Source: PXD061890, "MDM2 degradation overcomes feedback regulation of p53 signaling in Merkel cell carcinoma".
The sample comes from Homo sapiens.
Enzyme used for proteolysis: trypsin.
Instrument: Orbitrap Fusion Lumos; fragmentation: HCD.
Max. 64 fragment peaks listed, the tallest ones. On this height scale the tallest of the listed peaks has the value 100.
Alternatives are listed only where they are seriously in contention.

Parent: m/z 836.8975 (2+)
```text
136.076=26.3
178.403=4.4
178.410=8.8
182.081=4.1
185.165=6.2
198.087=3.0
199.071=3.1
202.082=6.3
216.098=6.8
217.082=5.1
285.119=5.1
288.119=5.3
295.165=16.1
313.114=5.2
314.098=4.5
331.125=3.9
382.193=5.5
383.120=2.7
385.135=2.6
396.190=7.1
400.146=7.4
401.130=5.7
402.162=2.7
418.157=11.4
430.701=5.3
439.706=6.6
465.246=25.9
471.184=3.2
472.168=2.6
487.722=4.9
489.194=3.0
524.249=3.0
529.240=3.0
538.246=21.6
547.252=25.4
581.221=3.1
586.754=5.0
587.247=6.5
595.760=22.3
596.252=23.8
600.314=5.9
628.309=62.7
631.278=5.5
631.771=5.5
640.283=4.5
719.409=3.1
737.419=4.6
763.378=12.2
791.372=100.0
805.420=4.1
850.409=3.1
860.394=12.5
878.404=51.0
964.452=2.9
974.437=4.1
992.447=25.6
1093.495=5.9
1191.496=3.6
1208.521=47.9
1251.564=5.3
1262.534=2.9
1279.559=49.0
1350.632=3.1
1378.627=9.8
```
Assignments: 182.081: y1+ | 295.165: y2+ | 465.246: b1+ | 628.309: b2+ | 791.372: b3+ | 878.404: b4+ | 992.447: b5+ | 1093.495: b6+ | 1208.521: b7+ | 1279.559: b8+ | 1378.627: b9+ | 860.394: b4-H2O+ | 974.437: b5-H2O+ | 1191.496: b7-NH3+ | 1262.534: b8-NH3+ | 600.314: a2+ | 763.378: a3+ | 850.409: a4+ | 964.452: a5+ | 1251.564: a8+ | 1350.632: a9+ | 198.087: internal NT-H2O | 199.071: internal TD-H2O | 202.082: internal SN | 216.098: internal NT | 217.082: internal TD | 288.119: internal TDA | 313.114: internal NTD-H2O | 331.125: internal NTD | 402.162: internal NTDA | 418.157: internal SNTD | 136.076: Imm-Y
Call: [TMTpro]-C[Carbamidomethyl]YYSNTDAVIY
Confidence: very high
Modified residues: a TMTpro tag on the N-terminus and carbamidomethylation on C1
Calculated mass: 1671.7775 Da
Explained intensity: 70%
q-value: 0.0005
Protein's organism: Homo sapiens
Precursor neutral mass: 1671.780 Da
Peptide ends: one end was not made by the enzyme